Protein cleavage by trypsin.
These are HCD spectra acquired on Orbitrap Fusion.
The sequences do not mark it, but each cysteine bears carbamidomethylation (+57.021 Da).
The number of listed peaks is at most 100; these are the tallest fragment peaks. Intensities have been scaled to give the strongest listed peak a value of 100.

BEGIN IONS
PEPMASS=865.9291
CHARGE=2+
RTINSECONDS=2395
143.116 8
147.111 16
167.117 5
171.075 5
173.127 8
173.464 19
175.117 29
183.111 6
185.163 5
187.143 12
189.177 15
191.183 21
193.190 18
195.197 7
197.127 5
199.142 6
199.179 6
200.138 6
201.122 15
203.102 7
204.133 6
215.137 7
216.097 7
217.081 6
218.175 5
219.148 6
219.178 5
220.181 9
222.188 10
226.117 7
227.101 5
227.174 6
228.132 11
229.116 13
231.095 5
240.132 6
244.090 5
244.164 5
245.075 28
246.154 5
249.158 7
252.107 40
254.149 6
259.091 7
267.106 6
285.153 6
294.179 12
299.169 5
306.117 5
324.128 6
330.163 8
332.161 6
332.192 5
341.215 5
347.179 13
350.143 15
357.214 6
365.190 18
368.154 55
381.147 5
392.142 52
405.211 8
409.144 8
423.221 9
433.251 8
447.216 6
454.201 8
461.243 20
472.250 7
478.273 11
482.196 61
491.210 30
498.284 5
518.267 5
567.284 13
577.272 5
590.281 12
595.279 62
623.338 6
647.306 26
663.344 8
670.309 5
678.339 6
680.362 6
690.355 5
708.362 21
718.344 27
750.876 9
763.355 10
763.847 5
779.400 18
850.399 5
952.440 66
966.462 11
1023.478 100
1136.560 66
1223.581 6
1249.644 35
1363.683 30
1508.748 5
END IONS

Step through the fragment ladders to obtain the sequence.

The precursor has m/z 865.9291 and charge 2+, which gives a neutral mass of 1729.844 Da.

The y ladder begins at 19.018 (water plus a proton) and is read from the C-terminus:
y1 175.117: +156.099 = R
y2 246.154: +71.037 = A
y4 461.243: +215.089 = perhaps N + T, or Q + S (order unknown)
y5 590.281: +129.038 = E
y6 647.306: +57.025 = G
y7 718.344: +71.038 = A
y9 952.440: +234.096 = perhaps A + Y, or F + S, or H + P (order unknown)
y10 1023.478: +71.038 = A
y11 1136.560: +113.082 = L/I
y12 1249.644: +113.084 = L/I
y13 1363.683: +114.039 = N
The gap from the last y ion to the whole peptide (MH+) is 367.17, which corresponds to an open gap

b series, read from the N-terminus, starting from a proton (1.007):
b2 231.095: +230.088 = perhaps E + T (order unknown)
b3 368.154: +137.059 = H
b4 482.196: +114.042 = N
b5 595.279: +113.083 = L/I
b6 708.362: +113.083 = L/I
b7 779.400: +71.038 = A

Reading, N- to C-terminus: <230.088>HNLLA<234.096>AGE<215.089>AR (unresolved stretches are given as masses). Mass does not tell L from I, so L stands for either.

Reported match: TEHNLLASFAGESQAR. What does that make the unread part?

230.088 Da is TE, whose residues add up to 230.090.
234.096 Da is SF, whose residues add up to 234.100.
215.089 Da is SQ, whose residues add up to 215.091.
Its calculated mass is 1729.838 Da, and the precursor gives 1729.844.

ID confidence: high
Fragment ions: 175.117: y1 | 199.179: LL-CO internal | 200.138: NL-CO internal | 203.102: a2 | 216.097: SQ internal | 217.081: ES internal | 227.174: LL internal | 228.132: NL internal | 231.095: b2 | 246.154: y2 | 252.107: HN internal | 267.106: EH internal | 341.215: NLL internal | 350.143: b3-H2O | 365.190: HNL internal | 368.154: b3 | 381.147: EHN internal | 454.201: a4 | 461.243: y4 | 478.273: HNLL internal | 482.196: b4 | 567.284: a5 | 577.272: b5-H2O | 590.281: y5 | 595.279: b5 | 647.306: y6 | 670.309: b13-H2O 2+ | 690.355: b6-H2O | 708.362: b6 | 718.344: y7 | 750.876: y14 2+ | 779.400: b7 | 952.440: y9 | 1023.478: y10 | 1136.560: y11 | 1249.644: y12 | 1363.683: y13